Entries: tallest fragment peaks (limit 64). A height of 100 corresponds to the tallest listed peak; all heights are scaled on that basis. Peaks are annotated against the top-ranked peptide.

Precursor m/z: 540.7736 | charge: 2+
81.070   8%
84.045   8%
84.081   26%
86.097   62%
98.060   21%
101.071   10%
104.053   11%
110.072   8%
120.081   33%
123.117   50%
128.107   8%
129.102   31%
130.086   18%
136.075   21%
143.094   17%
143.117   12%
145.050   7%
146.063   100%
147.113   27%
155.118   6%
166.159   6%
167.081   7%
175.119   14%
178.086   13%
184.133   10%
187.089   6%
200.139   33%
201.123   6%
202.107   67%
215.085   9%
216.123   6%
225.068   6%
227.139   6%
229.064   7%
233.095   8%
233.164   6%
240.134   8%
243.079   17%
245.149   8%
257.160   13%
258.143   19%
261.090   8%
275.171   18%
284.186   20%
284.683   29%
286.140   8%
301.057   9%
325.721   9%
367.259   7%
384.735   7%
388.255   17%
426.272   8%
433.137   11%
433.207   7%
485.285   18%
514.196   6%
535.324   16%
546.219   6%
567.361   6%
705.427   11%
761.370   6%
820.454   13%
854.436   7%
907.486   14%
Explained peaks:
m/z 147.113: y1
m/z 275.171: y2
m/z 388.255: y3
m/z 535.324: y4
m/z 705.427: y6
m/z 820.454: y7
m/z 907.486: y8
m/z 261.090: b2
m/z 433.137: b4
m/z 546.219: b5
m/z 129.102: y1-H2O
m/z 130.086: y1-NH3
m/z 257.160: y2-H2O
m/z 258.143: y2-NH3
m/z 243.079: b2-H2O
m/z 146.063: a1
m/z 233.095: a2
m/z 286.140: int DGL
m/z 433.207: int DGLF
m/z 84.045: immonium Q-NH3
m/z 84.081: immonium K-NH3
m/z 86.097: immonium L/I
m/z 101.071: immonium Q
m/z 104.053: immonium M
m/z 120.081: immonium F
ID: [+26.0157]-M[+15.9949]SDGLFLQK (confidence 90%)
Theoretical neutral mass: 1079.5321 Da
Error: +0.5 ppm
Share of listed intensity explained: 50%
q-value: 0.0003
Organism: Mus musculus
Measured neutral mass: 1079.533 Da

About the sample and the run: The sample under study is from Mus musculus. Sample details: strain: C57BL/6; material: jejunum enterocytes. Proteolysis was carried out with trypsin. Fragmentation type: HCD.